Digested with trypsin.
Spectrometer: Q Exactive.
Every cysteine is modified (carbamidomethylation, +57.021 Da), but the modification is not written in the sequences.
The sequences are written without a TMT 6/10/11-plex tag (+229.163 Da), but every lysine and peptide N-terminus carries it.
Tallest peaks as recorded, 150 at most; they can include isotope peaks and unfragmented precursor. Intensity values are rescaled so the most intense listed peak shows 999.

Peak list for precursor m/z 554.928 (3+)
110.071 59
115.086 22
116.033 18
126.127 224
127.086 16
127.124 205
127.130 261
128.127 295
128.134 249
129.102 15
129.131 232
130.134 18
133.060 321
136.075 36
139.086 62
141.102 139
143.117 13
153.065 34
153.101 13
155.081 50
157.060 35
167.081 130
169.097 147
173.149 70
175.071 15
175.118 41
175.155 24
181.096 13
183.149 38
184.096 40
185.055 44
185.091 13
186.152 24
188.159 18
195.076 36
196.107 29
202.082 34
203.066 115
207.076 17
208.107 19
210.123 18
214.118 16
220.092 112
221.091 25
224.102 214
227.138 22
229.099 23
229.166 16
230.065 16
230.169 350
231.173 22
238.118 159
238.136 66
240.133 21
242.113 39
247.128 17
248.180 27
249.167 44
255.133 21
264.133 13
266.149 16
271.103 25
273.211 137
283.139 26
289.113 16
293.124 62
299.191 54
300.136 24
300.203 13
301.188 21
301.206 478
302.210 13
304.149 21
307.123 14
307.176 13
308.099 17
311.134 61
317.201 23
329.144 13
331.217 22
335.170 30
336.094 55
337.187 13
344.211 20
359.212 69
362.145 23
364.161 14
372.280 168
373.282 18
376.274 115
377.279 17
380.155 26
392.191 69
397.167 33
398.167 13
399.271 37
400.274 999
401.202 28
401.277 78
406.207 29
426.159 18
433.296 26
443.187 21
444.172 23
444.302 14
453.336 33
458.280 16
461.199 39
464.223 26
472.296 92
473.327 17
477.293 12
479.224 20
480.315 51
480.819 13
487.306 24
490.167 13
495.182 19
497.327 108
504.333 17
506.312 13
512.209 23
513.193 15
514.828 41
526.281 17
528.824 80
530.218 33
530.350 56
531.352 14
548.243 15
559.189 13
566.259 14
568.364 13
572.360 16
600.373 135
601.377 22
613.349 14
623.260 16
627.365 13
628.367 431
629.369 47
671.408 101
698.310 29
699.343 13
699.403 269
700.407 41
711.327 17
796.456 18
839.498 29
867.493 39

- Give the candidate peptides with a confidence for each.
  AVPMAPAPAS[Phospho]PGSSN (0.99)

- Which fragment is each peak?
  133.060 is y1; 220.092 is y2; 307.123 is y3; 461.199 is y5; 301.206 is b1; 400.274 is b2; 497.327 is b3; 628.367 is b4; 699.403 is b5; 796.456 is b6; 867.493 is b7; 116.033 is y1-NH3; 202.082 is y2-H2O; 203.066 is y2-NH3; 289.113 is y3-H2O; 443.187 is y5-H2O; 444.172 is y5-NH3; 530.218 is y6-H3PO4; 698.310 is y8-H3PO4; 273.211 is a1; 372.280 is a2; 600.373 is a4; 671.408 is a5; 839.498 is a7; 127.086 is internal PG-CO; 141.102 is internal AP-CO; 155.081 is internal PG; 157.060 is internal SS-H2O; 169.097 is internal AP; 175.071 is internal SS; 224.102 is internal PGS-H2O; 229.099 is internal PM; 240.133 is internal APA; 242.113 is internal PGS; 266.149 is internal PAP; 300.136 is internal PMA; 329.144 is internal PGSS; 336.094 is internal PAS[Phospho]; 337.187 is internal APAP; 490.167 is internal PAS[Phospho]PG; 230.169 is whole tag; 126.127 is reporter; 127.124 is reporter; 127.130 is reporter; 128.127 is reporter; 128.134 is reporter; 129.131 is reporter; 130.134 is reporter; 231.173 is whole tag 13C; 302.210 is b1 13C; 373.282 is a2 13C; 401.277 is b2 13C; 601.377 is a4 13C; 629.369 is b4 13C; 700.407 is b5 13C